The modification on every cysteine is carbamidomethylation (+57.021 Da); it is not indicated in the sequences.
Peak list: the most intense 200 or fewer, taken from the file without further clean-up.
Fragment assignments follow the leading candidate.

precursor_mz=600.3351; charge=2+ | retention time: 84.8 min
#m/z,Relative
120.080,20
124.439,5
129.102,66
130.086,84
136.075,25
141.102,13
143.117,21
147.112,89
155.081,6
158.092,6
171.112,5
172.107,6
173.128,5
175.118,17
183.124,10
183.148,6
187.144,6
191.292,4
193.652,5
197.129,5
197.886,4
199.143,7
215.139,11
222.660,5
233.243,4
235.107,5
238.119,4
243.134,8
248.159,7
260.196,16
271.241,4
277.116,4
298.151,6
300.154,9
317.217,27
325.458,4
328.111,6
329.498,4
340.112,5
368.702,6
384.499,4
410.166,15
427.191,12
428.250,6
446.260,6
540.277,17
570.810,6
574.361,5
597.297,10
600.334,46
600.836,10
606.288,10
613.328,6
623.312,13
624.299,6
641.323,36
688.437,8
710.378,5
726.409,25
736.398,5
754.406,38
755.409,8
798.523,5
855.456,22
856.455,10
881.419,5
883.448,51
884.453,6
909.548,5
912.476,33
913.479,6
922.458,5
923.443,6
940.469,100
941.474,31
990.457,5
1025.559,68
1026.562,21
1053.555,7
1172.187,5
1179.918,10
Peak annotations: y1+ +K 147.112 | y2+ +I 260.196 | y3+ +G 317.217 | y4+ +E 446.260 | b1+ +(+26.02)-R 183.124 | b2+ +D 298.151 | b3+ +E 427.191 | b4+ +L 540.277 | b5+ +T 641.323 | b6+ +L 754.406 | b7+ +E 883.448 | b8+ +G 940.469 | b9+ +I 1053.555 | y1-H2O+ 129.102 | y1-NH3+ 130.086 | y4-H2O+ 428.250 | b3-NH3+ 410.166 | b5-H2O+ 623.312 | b5-NH3+ 624.299 | b6-H2O+ 736.398 | b6-H2O++ 368.702 | b8-H2O+ 922.458 | b8-NH3+ 923.443 | a5+ 613.328 | a6+ 726.409 | a7+ 855.456 | a8+ 912.476 | a9+ 1025.559 | precursor++ 600.334 | internal-GI-CO 143.117 | internal-GI 171.112 | internal-LT-CO 187.144 | internal-LT-H2O 197.129 | internal-LT 215.139 | internal-EL 243.134 | internal-LEG 300.154 | precursor++ isotope 600.836 | b6+ isotope 755.409 | a7+ isotope 856.455 | b7+ isotope 884.453 | a8+ isotope 913.479 | b8+ isotope 941.474 | a9+ isotope 1026.562
Ranking:
#1 (+26.02)-RDELTLEGIK, probability 85%
Mass error: -0.1 ppm
Matched intensity: 79%
Protein: Eukaryotic initiation factor 4A-III (EIF4A3, P38919)
Protein positions: 243-252
Taxon: Homo sapiens
Precursor neutral mass: 1198.656 Da

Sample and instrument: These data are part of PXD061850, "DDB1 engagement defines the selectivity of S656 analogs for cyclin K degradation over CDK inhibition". The sample was prepared from Homo sapiens. The protein sample was treated with trypsin for digestion. Precursors were fragmented using HCD; instrument: Q Exactive HF.